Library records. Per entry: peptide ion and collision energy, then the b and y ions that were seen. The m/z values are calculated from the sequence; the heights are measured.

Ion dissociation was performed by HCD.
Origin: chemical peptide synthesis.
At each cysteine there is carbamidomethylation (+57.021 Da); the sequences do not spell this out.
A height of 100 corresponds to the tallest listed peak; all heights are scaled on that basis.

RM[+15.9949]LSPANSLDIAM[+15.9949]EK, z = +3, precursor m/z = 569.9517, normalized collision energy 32
722.339  100 <y6>
672.350  60 <b6>
504.260  54 <b4>
494.228  39 <y4>
873.425  34 <b8>
607.312  33 <y5>
437.216  28 <b8++>
786.393  25 <b7>
835.423  21 <y7>
423.191  18 <y3>
276.155  17 <y2>
252.634  15 <b4++>
922.455  12 <y8>
147.113  11 <y1>
393.700  9 <b7++>
417.228  9 <b3>
1101.536  8 <b10>
1036.498  6 <y9>
301.160  3 <b5++>
336.679  3 <b6++>
304.144  2 <b2>

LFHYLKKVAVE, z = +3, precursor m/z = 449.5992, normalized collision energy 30
543.819  100 <y9++>
148.060  82 <y1>
617.353  69 <y10++>
398.219  30 <b3>
550.834  18 <b9++>
247.129  16 <y2>
949.572  15 <y8>
600.369  14 <b10++>
475.289  12 <y8++>
673.424  12 <y6>
561.282  11 <b4>
261.160  10 <b2>
786.508  9 <y7>
545.329  8 <y5>
515.316  7 <b8++>
465.782  5 <b7++>

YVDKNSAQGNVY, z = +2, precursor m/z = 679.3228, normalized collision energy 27
588.786  100 <b11++>
539.252  94 <b10++>
1077.496  84 <b10>
263.139  43 <b2>
281.150  40 <y2>
906.432  37 <b8>
1095.506  37 <y10>
778.373  29 <b7>
182.081  27 <y1>
580.273  27 <y5>
963.453  23 <b9>
453.719  18 <b8++>
1176.564  14 <b11>
378.166  11 <b3>
482.230  11 <b9++>
620.304  9 <b5>
707.336  9 <b6>
506.261  5 <b4>
980.480  5 <y9>
354.172  4 <b6++>
395.193  4 <y3>
452.214  4 <y4>
1194.575  4 <y11>
852.385  3 <y8>
651.310  2 <y6>

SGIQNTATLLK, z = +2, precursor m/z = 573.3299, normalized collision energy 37
760.456  100 <y7>
888.515  67 <y8>
260.197  64 <y2>
147.113  63 <y1>
474.329  61 <y4>
545.366  48 <y5>
646.413  47 <y6>
373.281  43 <y3>
258.145  40 <b3>
145.061  19 <b2>
386.203  8 <b4>
500.246  8 <b5>
444.761  3 <y8++>
1001.599  3 <y9>

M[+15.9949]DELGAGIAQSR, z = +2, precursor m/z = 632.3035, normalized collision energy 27
759.411  100 <y8>
392.112  54 <b3>
631.352  42 <y6>
872.495  40 <y9>
263.070  37 <b2>
461.247  26 <y4>
702.389  20 <y7>
505.196  16 <b4>
1001.537  13 <y10>
390.210  8 <y3>
262.151  7 <y2>
574.331  6 <y5>
633.255  5 <b6>
562.218  4 <b5>
690.276  4 <b7>
803.360  4 <b8>
1116.564  4 <y11>
175.119  2 <y1>
874.398  1 <b9>

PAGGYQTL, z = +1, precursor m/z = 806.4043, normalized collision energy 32
446.203  100 <b5>
283.140  83 <b4>
574.262  80 <b6>
226.119  32 <b3>
169.097  26 <b2>
675.310  22 <b7>
361.208  16 <y3>
132.102  11 <y1>

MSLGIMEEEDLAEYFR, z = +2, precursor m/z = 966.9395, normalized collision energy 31
1431.610  100 <y11>
1300.569  63 <y10>
1171.527  48 <y9>
389.185  43 <b4>
1042.484  40 <y8>
798.414  37 <y6>
685.330  30 <y5>
485.251  29 <y3>
219.080  24 <b2>
614.293  24 <y4>
913.441  23 <y7>
175.119  21 <y1>
1601.715  20 <y13>
322.187  12 <y2>
502.269  12 <b5>
1544.694  12 <y12>
332.164  4 <b3>

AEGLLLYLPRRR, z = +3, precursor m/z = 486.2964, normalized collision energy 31
628.901  100 <y10++>
543.848  41 <y8++>
487.306  25 <y7++>
201.087  19 <b2>
258.108  14 <b3>
175.119  12 <y1>
430.764  12 <y6++>
693.422  11 <y11++>
600.390  9 <y9++>
371.193  3 <b4>
349.233  1 <y5++>

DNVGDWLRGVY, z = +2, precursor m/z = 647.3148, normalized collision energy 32
230.077  100 <b2>
965.484  100 <y8>
793.436  49 <y6>
494.272  48 <y4>
607.356  33 <y5>
908.462  20 <y7>
1064.552  19 <y9>
329.146  6 <b3>
386.167  2 <b4>